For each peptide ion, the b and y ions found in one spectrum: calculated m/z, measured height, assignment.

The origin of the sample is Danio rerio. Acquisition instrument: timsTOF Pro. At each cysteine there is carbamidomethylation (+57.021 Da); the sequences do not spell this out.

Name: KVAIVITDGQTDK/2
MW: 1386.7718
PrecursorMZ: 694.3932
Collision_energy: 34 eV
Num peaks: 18
262.140 58 y2
299.208 35 b3
363.187 15 y3
412.292 58 b4
491.246 43 y4
511.360 48 b5
548.267 100 y5
624.444 57 b6
663.294 23 y6
725.492 27 b7
764.342 79 y7
840.519 63 b8
877.426 56 y8
976.495 42 y9
1025.599 21 b10
1089.579 40 y10
1160.616 33 y11
1259.684 36 y12

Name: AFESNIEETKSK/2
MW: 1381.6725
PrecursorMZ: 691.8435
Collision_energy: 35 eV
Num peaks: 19
219.113 24 b2
234.145 17 y2
348.155 45 b3
362.240 34 y3
435.187 37 b4
463.287 80 y4
549.230 27 b5
592.330 43 y5
662.314 26 b6
721.373 100 y6
791.357 16 b7
834.457 57 y7
920.400 2 b8
948.500 12 y8
1021.447 11 b9
1035.532 67 y9
1149.542 8 b10
1164.574 25 y10
1236.574 4 b11

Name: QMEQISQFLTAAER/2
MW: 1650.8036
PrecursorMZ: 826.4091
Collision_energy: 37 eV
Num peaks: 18
260.106 29 b2
304.162 27 y2
375.199 44 y3
389.149 35 b3
446.236 91 y4
517.208 100 b4
547.283 64 y5
630.292 37 b5
660.367 76 y6
717.324 26 b6
807.436 45 y7
845.382 17 b7
935.495 37 y8
992.451 24 b8
1022.527 83 y9
1135.611 7 y10
1263.669 16 y11
1392.712 32 y12

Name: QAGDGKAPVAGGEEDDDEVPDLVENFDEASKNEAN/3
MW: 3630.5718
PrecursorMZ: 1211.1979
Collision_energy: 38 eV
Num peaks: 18
372.151 72 b4
557.268 43 b6
662.310 19 y6
733.348 20 y7
806.840 63 b17^2
862.390 52 y8
871.361 20 b18^2
895.463 19 b10
896.405 72 y16^2
920.895 85 b19^2
977.417 17 y9
1067.974 48 y19^2
1083.477 56 b22^2
1133.011 17 b23^2
1197.533 100 b24^2
1367.571 39 y12
1404.584 22 y26^2
1485.642 70 b29^2

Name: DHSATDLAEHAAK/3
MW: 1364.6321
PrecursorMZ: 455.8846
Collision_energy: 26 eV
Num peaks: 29
213.627 13 y4^2
218.150 8 y2
253.093 43 b2
278.148 18 y5^2
289.187 17 y3
313.666 10 y6^2
314.122 11 b6^2
340.125 18 b3
370.208 15 y7^2
411.162 16 b4
426.246 74 y4
427.722 16 y8^2
478.246 14 y9^2
512.210 88 b5
513.764 5 y10^2
539.233 6 b10^2
555.289 31 y5
557.280 23 y11^2
574.752 13 b11^2
610.271 18 b12^2
626.326 99 y6
627.237 100 b6
739.410 13 y7
740.321 32 b7
811.358 11 b8
854.437 21 y8
940.401 6 b9
955.484 17 y9
1026.521 6 y10

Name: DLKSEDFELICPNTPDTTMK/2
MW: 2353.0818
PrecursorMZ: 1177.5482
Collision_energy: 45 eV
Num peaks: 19
278.153 13 y2
357.213 88 b3
379.201 84 y3
444.245 29 b4
480.249 18 y4
573.288 13 b5
688.315 84 b6
692.328 74 y6
793.376 35 y7
835.383 54 b7
907.419 32 y8
964.426 100 b8
1004.472 63 y9
1077.510 19 b9
1164.502 78 y10
1190.594 13 b10
1350.625 32 b11
1390.671 13 y12
1666.781 46 y14

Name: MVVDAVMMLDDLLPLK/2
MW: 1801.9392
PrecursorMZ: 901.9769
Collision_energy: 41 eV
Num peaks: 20
231.116 12 b2
260.197 8 y2
330.185 19 b3
357.250 100 y3
445.212 12 b4
470.334 7 y4
516.249 39 b5
583.418 21 y5
615.317 20 b6
698.445 7 y6
746.358 10 b7
813.472 12 y7
877.398 4 b8
926.556 5 y8
990.482 12 b9
1057.596 3 y9
1188.637 6 y10
1220.536 3 b11
1287.705 3 y11
1358.742 4 y12

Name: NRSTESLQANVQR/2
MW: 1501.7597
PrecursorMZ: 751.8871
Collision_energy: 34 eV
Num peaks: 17
271.151 63 b2
402.246 54 y3
459.231 40 b4
516.289 34 y4
587.326 60 y5
588.274 72 b5
675.306 66 b6
715.385 100 y6
788.390 60 b7
828.469 13 y7
915.501 53 y8
916.448 32 b8
987.485 15 b9
1044.543 35 y9
1101.528 15 b10
1200.597 32 b11
1232.623 32 y11

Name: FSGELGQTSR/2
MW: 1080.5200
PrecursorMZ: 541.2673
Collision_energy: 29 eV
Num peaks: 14
235.108 15 b2
262.151 7 y2
292.129 14 b3
363.199 18 y3
421.172 19 b4
491.257 32 y4
534.256 18 b5
548.279 100 y5
591.277 24 b6
661.363 56 y6
719.336 16 b7
790.405 31 y7
847.427 95 y8
934.459 37 y9